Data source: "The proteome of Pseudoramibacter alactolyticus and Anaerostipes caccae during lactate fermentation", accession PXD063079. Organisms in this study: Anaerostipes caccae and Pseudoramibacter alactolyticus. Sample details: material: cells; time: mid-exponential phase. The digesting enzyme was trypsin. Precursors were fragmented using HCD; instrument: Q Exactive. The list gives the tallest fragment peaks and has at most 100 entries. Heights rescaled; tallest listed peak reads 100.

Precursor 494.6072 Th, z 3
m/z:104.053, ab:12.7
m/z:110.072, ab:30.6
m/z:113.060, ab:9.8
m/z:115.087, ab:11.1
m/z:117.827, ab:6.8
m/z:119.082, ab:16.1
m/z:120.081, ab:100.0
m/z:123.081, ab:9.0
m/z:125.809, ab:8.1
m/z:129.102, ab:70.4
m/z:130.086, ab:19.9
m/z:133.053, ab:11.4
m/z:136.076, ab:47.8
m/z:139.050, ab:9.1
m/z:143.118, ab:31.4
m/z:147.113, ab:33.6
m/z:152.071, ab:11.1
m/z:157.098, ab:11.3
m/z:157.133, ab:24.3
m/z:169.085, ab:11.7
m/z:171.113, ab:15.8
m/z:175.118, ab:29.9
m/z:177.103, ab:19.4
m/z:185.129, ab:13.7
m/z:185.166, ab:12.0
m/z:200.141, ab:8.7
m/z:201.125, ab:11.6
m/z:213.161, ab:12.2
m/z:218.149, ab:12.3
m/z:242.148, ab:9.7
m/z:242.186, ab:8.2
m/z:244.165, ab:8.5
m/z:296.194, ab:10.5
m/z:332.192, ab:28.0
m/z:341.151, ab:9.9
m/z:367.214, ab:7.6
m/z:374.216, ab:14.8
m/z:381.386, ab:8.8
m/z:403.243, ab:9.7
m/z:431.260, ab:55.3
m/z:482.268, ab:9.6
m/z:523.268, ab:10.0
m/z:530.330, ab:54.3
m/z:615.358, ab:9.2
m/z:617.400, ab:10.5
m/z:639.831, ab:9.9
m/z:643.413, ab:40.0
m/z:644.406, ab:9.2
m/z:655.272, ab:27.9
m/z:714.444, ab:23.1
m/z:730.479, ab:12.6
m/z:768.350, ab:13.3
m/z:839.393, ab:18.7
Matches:
1. M[Oxidation]SKYELALVVNAK, probability 99%
Mods: oxidation on M1 | Calculated mass: 1480.7960 Da | Protein match: Small ribosomal subunit protein bS6 (rpsF, B0MFR1) | Position in protein: 19-31 | Neutral mass: 1480.800 Da | Termini: one end was not made by the enzyme | Stretches of unproven order: M1-E5
Peak labels: 104.053 immonium M; 129.102 y1-H2O; 130.086 y1-NH3; 136.076 immonium Y; 147.113 y1; 201.125 y2-NH3; 218.149 y2; 332.192 y3; 431.260 y4; 530.330 y5; 615.358 y11-H2O++; 643.413 y6; 655.272 b5; 714.444 y7; 768.350 b6; 839.393 b7